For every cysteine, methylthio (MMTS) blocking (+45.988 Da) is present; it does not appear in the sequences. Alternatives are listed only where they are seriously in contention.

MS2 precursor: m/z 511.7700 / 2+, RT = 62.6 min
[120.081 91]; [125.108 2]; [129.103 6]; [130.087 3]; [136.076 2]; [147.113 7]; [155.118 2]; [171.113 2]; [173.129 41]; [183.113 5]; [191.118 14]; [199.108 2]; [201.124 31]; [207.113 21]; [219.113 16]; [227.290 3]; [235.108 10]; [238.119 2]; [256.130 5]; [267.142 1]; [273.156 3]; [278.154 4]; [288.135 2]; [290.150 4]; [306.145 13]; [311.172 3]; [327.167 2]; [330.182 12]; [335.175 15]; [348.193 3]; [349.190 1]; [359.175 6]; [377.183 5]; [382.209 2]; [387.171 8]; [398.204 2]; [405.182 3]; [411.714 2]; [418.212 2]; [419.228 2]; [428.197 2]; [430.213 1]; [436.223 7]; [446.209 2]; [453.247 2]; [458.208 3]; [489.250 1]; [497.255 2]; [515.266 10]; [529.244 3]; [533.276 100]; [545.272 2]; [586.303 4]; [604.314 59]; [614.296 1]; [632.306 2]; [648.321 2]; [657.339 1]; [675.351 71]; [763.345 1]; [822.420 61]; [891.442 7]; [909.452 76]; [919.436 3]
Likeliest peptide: ISFAAPTGMK
Estimated confidence: almost certain, 99%
Close rivals: none found
Modified residues: none
Calculated mass: 1021.5267 Da
Bond coverage: 9 of 9
Residues the ladder does not order: none
Peak annotations: [(120.081, "Imm-F"), (129.103, "y1-H2O+"), (130.087, "y1-NH3+"), (147.113, "y1+"), (171.113, "internal PT-CO"), (173.129, "a2+"), (183.113, "b2-H2O+"), (191.118, "internal FA-CO"), (199.108, "internal PT"), (201.124, "b2+"), (207.113, "internal SF-CO"), (219.113, "internal FA"), (235.108, "internal SF"), (238.119, "internal PTG-H2O"), (256.130, "internal PTG"), (267.142, "y5++"), (278.154, "y2+"), (288.135, "internal SFA-H2O"), (290.150, "internal FAA"), (306.145, "internal SFA"), (327.167, "internal APTG"), (330.182, "b3-H2O+"), (335.175, "y3+"), (348.193, "b3+"), (377.183, "internal SFAA"), (387.171, "internal PTGM"), (411.714, "y8++"), (418.212, "y4-H2O+"), (419.228, "b4+"), (436.223, "y4+"), (515.266, "y5-H2O+"), (533.276, "y5+"), (586.303, "y6-H2O+"), (604.314, "y6+"), (657.339, "y7-H2O+"), (675.351, "y7+"), (822.420, "y8+"), (891.442, "y9-H2O+"), (909.452, "y9+")]

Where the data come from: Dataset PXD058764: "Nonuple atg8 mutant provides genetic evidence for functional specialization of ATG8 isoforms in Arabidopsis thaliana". The specimen is from Arabidopsis thaliana. Recorded for this sample: strain: Col-0; material: seedlings, 7-day-old; extract: streptavidin pull-down of biotinylated proteins, on-bead trypsin digest. The digesting enzyme was trypsin. Peptides were fragmented with HCD and the spectra were recorded on Orbitrap Exploris 480.